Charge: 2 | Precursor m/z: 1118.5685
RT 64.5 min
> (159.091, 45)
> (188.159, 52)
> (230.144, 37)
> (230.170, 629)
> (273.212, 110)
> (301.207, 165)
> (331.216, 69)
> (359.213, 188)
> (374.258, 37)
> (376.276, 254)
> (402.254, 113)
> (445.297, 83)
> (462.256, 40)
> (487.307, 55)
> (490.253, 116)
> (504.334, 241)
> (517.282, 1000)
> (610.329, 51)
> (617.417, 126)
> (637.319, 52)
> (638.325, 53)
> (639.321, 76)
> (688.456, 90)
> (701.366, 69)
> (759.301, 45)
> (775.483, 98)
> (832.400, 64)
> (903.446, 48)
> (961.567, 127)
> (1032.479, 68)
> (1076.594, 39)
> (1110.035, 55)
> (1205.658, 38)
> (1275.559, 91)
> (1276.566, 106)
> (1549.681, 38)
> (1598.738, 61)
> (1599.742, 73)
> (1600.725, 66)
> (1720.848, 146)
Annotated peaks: 376.276 -> y1 +K(tmt), 504.334 -> y2 +Q, 617.417 -> y3 +I, 688.456 -> y4 +A, 775.483 -> y5 +S, 961.567 -> y6 +W, 1076.594 -> y7 +D, 301.207 -> b1 +(tmt)-A, 402.254 -> b2 +T, 517.282 -> b3 +D, 701.366 -> b5 +PS, 832.400 -> b6 +M, 903.446 -> b7 +A, 1032.479 -> b8 +E, 487.307 -> y2-NH3, 273.212 -> a1, 374.258 -> a2, 159.091 -> W immonium, 230.170 -> intact tag
Rank 1: (tmt)-ATDPSMAEQDWSAIQK(tmt) (prob. 99%)
Mods: a TMT 6/10/11-plex tag on the N-terminus and a TMT 6/10/11-plex tag on K16; Molecular formula: C91[13C]8H156N22[15N]2O32S; Theoretical neutral mass: 2235.1247 Da; Matched intensity: 69%; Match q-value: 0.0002; From protein: ADP-ribosylation factor-binding protein GGA2 (Gga2, Q6P5E6); Residues: 36-51; Protein's organism: Mus musculus; Residues the ladder does not order: P4-S5

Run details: The study covers Homo sapiens and Mus musculus. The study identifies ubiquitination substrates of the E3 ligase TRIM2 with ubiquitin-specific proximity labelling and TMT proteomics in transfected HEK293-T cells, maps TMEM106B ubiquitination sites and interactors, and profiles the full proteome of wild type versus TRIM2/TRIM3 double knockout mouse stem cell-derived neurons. The sample: method: TMT isobaric labelling, high pH reversed-phase fractionation, nanoLC-MS/MS DDA; fraction: fraction 10. Protein digestion was performed with trypsin. Fragmentation method: HCD.